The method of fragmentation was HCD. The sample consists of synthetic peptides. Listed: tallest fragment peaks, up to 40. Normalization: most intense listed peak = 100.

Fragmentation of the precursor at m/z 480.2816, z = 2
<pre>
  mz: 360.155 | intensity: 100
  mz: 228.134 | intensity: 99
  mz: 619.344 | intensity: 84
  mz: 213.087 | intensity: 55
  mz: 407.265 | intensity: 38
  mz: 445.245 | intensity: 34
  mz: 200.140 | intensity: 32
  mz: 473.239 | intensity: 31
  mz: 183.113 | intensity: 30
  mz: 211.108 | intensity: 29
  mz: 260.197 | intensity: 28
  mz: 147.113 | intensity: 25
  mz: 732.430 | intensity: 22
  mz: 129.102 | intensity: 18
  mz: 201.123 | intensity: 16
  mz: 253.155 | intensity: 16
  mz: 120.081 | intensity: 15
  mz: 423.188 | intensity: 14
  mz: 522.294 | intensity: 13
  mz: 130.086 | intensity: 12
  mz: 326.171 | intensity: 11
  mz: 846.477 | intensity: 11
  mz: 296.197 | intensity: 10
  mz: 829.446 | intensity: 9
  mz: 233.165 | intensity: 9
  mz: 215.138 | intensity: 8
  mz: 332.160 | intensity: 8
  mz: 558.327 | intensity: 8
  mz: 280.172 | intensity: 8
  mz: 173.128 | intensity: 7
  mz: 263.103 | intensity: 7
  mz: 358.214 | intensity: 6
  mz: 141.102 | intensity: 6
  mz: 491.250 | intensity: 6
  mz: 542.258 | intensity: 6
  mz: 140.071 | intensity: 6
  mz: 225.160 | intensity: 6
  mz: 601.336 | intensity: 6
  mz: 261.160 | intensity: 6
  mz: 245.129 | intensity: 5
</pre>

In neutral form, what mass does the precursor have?
(m/z − 1.00728) × 2 = 958.549 Da.

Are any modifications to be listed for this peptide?
The answer is no.

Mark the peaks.
147.113 is y1 +K | 260.197 is y2 +L | 407.265 is y3 +F | 522.294 is y4 +D | 619.344 is y5 +P | 732.430 is y6 +L | 846.477 is y7 +N | 228.134 is b2 +IN | 129.102 is y1-H2O | 130.086 is y1-NH3 | 601.336 is y5-H2O | 829.446 is y7-NH3 | 211.108 is b2-NH3 | 200.140 is a2 | 213.087 is PD internal | 233.165 is FL-CO internal | 261.160 is FL internal | 263.103 is DF internal | 326.171 is LPD internal | 360.155 is PDF internal | 473.239 is LPDF internal | 120.081 is imm(F)

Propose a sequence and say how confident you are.
INLPDFLK
Reliability: 0.99

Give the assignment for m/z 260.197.
That peak, m/z 260.197, is y2: the last 2 residues (LK), charge 1+.

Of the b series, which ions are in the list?
b2.

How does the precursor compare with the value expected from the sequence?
-0.1 ppm, based on a calculated m/z of 480.2817.

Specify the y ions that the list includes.
y1, y2, y3, y4, y5, y6 and y7.